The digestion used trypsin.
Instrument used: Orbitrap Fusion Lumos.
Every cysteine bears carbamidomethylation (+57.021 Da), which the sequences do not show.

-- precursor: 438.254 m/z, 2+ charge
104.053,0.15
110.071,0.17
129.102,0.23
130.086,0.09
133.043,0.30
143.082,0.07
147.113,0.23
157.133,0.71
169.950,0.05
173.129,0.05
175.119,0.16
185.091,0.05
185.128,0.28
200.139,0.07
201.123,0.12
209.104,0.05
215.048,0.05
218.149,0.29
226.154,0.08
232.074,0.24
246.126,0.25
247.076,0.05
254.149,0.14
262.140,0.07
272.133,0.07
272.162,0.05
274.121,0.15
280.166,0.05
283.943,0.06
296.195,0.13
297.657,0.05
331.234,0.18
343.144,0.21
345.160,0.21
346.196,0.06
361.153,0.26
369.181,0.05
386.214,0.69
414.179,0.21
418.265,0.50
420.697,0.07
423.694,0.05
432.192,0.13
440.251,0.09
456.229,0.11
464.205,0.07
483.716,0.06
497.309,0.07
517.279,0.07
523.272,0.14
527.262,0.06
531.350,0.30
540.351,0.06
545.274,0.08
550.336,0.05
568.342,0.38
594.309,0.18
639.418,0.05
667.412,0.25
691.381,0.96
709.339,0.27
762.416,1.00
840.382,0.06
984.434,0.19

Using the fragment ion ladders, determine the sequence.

Converting the precursor at m/z 438.254 (2+) to neutral mass gives 874.493 Da.

The y ions, taken from the C-terminus, build up from water plus a proton (19.018):
y1 147.113: +128.095 = K
y2 218.149: +71.036 = A
y3 331.234: +113.085 = L/I
y4 418.265: +87.031 = S
y5 531.350: +113.085 = L/I
y6 691.381: +160.031 = C(+57.02)
y7 762.416: +71.035 = A
Interval from the last y ion to the full peptide (MH+): 113.08 = L/I

The b series is read from the N-terminus and starts from a proton (1.007):
b2 185.128: +184.121 = maybe A + L/I; order not shown
b3 345.160: +160.032 = C(+57.02)
b5 545.274: +200.114 = maybe L/I + S, or T + V; order not shown
From: last b ion; to: whole peptide (MH+ - H2O); difference: 312.22 = perhaps R + R

The peptide IACISLAK is the match, with a theoretical mass of 874.495 Da. The mass differences alone cannot distinguish L from I.

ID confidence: near certain
Interpreted peaks: y7 762.416, y6 691.381, a2 157.133, y4 418.265, y5 531.350, C(cam) immonium 133.043, y2 218.149, b2 185.128, internal-CIS 361.153, internal-CI-CO 246.126, internal-AC 232.074, y1 147.113, y1-H2O 129.102, internal-CIS-H2O 343.144, b3 345.160, y3 331.234, internal-CI 274.121, internal-SLA-H2O 254.149, internal-ACIS 432.192, y2-NH3 201.123, y1-NH3 130.086, b5 545.274, y2-H2O 200.139, a5 517.279, b5-H2O 527.262, y6++ 346.196, internal-SLA 272.162
Looks chimeric with: KPSIAAVVGSMDAHPNR/4 at m/z 438.23, with y1 175.119, b2 226.154, y3 386.214, b5 497.309, y4 523.272, b6 568.342, y5 594.309, b7 667.412, y6 709.339, y7 840.382, y9 984.434